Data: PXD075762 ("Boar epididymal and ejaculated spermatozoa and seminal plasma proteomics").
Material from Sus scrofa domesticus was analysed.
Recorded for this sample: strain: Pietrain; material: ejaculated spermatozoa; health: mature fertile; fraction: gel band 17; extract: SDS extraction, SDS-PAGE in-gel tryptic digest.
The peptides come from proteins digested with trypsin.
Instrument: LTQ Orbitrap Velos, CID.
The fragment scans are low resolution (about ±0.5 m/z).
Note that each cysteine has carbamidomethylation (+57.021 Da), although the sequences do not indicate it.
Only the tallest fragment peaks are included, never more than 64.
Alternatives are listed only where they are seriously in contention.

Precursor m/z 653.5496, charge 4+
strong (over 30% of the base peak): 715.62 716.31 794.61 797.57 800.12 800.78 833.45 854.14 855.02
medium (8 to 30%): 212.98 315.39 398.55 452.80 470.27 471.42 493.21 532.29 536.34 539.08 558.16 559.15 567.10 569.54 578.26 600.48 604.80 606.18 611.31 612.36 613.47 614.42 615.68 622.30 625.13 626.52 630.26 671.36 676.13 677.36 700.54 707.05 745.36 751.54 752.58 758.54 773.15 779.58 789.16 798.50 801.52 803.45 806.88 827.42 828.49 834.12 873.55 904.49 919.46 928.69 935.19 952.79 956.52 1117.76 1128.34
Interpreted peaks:
* 212.98 = b2
* 452.80 = b8^2+
* 470.27 = b4
* 493.21 = y4
* 630.26 = y5
* 700.54 = b6
* 715.62 = y11^2+
* 745.36 = y6
* 797.57 = y12^2+
* 800.78 = y19^3+
* 833.45 = y20^3+
* 854.14 = y13^2+
* 873.55 = y7
* 904.49 = b8
* 956.52 = y15^2+
Candidates, best first: {"IVKETEGM[+15.9949]NYWQGWKN[+0.9840]HCEGK": "90%"}
Modifications: oxidation on M8 and deamidation on N16 | Chemical formula: C114H167N31O36S2 | Calculated mass: 2610.1631 Da | Share of listed intensity explained: 37% | Bond coverage: 11 of 20 | Precursor neutral mass: 2610.169 Da